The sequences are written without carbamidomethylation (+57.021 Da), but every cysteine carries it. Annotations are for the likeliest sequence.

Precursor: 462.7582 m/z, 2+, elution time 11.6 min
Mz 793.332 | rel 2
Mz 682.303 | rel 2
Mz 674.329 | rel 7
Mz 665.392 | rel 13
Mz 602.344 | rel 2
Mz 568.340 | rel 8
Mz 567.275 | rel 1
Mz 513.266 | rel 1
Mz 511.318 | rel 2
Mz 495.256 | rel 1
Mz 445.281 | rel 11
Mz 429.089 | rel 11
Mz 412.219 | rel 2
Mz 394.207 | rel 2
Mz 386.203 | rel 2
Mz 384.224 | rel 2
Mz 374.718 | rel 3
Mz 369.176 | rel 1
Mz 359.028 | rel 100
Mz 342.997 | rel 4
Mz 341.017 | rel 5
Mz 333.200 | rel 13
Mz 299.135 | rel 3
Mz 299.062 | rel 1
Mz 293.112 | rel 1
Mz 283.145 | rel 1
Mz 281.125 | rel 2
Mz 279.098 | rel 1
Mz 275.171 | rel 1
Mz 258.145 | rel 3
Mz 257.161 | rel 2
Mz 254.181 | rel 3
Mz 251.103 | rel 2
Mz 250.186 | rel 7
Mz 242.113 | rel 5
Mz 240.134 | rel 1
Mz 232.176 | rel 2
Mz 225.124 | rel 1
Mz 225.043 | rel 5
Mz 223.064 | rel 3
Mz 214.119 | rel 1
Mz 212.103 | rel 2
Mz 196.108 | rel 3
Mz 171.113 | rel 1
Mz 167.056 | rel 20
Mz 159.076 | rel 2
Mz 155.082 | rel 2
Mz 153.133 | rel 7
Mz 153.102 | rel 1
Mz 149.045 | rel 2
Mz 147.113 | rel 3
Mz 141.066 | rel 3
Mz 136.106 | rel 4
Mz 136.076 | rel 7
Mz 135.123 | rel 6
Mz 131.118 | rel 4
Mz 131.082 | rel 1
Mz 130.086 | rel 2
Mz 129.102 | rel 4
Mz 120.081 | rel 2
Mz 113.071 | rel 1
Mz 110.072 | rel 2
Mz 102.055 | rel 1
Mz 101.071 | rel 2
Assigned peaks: 101.07 -> a2 | 135.12 -> y1-H2O | 136.11 -> y1-NH3 | 153.13 -> y1 | 254.18 -> y2 | 568.34 -> y5
Potential peptides:
1) AGDLNSITK[Label:13C(6)], 0.60
Observed mass: 923.502 Da

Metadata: The sample was sourced from Mus musculus. Conditions of this sample: treatment: germ-free. Digestion was done with trypsin. MS/MS fragmentation: HCD.